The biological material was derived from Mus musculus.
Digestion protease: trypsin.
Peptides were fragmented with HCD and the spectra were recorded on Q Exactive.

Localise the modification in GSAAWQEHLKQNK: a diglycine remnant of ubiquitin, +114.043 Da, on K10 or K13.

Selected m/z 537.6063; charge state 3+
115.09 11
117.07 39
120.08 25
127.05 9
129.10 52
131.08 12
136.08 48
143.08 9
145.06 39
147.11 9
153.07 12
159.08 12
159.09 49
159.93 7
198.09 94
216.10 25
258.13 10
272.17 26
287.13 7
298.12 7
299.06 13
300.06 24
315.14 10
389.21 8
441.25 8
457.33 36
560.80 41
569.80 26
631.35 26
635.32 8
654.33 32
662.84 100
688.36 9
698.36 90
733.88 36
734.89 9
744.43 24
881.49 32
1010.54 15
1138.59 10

On the basis of y1+ at 147.11 and y3+ at 389.21, the site that fits is K10, not K13. The peptide is GSAAWQEHLK(+114.04)QNK, with the modification on K10.

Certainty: near certain
Ion assignments:
| m/z | ion |
|---|---|
| 115.09 | int. AA-CO |
| 117.07 | a2+ |
| 127.05 | b2-H2O+ |
| 129.10 | y1-H2O+ |
| 131.08 | y2++ |
| 143.08 | int. AA |
| 145.06 | b2+ |
| 147.11 | y1+ |
| 159.08 | int. SA |
| 159.09 | imm W |
| 198.09 | b3-H2O+ |
| 216.10 | b3+ |
| 258.13 | int. AW |
| 287.13 | b4+ |
| 315.14 | int. WQ |
| 389.21 | y3+ |
| 441.25 | y6++ |
| 560.80 | y8-H2O++ |
| 569.80 | y8++ |
| 631.35 | y4+ |
| 654.33 | y9-NH3++ |
| 662.84 | y9++ |
| 698.36 | y10++ |
| 733.88 | y11++ |
| 744.43 | y5+ |
| 881.49 | y6+ |
| 1010.54 | y7+ |
| 1138.59 | y8+ |